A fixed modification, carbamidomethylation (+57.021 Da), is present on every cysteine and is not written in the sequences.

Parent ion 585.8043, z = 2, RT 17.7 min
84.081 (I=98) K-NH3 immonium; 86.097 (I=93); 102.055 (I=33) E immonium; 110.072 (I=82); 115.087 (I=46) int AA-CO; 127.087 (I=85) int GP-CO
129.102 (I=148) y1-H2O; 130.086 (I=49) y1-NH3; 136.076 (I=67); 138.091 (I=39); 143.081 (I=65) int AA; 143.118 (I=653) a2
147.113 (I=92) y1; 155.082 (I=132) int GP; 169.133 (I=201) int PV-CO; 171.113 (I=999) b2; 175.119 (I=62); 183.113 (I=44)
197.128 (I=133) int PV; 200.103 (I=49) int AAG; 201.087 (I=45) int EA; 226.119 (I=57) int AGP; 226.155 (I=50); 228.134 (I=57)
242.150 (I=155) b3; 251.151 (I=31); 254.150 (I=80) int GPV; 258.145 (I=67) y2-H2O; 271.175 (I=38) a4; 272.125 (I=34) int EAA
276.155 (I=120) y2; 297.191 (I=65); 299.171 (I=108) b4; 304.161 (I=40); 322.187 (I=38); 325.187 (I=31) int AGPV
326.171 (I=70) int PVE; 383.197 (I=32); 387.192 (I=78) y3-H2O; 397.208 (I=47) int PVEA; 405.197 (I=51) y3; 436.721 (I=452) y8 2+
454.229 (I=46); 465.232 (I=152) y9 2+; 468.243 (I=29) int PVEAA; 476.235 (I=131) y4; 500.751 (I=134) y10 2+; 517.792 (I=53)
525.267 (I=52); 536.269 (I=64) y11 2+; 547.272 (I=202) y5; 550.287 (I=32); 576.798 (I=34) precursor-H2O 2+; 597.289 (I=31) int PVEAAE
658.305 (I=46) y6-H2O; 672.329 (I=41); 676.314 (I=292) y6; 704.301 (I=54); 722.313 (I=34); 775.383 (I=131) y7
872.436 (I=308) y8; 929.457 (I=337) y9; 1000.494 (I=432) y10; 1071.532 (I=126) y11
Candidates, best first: {"VAAGPVEAAEEK": 0.99}
Modified residues: none; Formula: C50H83N13O19; Calculated monoisotopic mass: 1169.5928 Da; Mass error: +1.0 ppm; Intensity explained: 87%; Bond coverage: 11 of 11; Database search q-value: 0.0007; Precursor neutral mass: 1169.594 Da; Specificity: one end was not made by the enzyme

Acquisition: Experimental condition: method: data-dependent acquisition. Enzyme: trypsin. Acquired with HCD fragmentation.